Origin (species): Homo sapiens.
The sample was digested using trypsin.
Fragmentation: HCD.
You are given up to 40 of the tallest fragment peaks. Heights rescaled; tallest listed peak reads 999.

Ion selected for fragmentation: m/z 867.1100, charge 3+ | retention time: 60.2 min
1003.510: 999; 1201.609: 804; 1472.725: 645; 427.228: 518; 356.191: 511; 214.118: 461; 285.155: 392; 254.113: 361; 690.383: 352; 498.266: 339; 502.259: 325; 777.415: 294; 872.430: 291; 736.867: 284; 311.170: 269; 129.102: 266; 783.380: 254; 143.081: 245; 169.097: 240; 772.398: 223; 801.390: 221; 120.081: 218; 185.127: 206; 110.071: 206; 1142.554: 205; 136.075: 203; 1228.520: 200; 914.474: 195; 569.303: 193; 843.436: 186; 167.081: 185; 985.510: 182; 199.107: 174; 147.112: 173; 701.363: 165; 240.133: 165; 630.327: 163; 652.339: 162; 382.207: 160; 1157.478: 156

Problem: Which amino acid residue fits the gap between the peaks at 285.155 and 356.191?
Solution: Spacing 71.036 -> alanine (A), residue mass 71.037.

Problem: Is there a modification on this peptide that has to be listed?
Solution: No modification to report.

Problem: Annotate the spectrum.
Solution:
y1+ 147.112
y6+ 690.383
y7+ 777.415
y9+ 1003.510
y9++ 502.259
y11+ 1201.609
y14+ 1472.725
y14++ 736.867
b2+ 143.081
b3+ 214.118
b4+ 285.155
b5+ 356.191
b6+ 427.228
b7+ 498.266
b8+ 569.303
b10+ 801.390
b11+ 872.430
b12+ 985.510
y1-H2O+ 129.102
b9-H2O+ 652.339
b10-H2O+ 783.380
int AP 169.097
int AL 185.127
int PT 199.107
int AAP 240.133

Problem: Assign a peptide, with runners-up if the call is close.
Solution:
1) AAAAAAAATMALAAPSSPTPESPTMLTK 0.90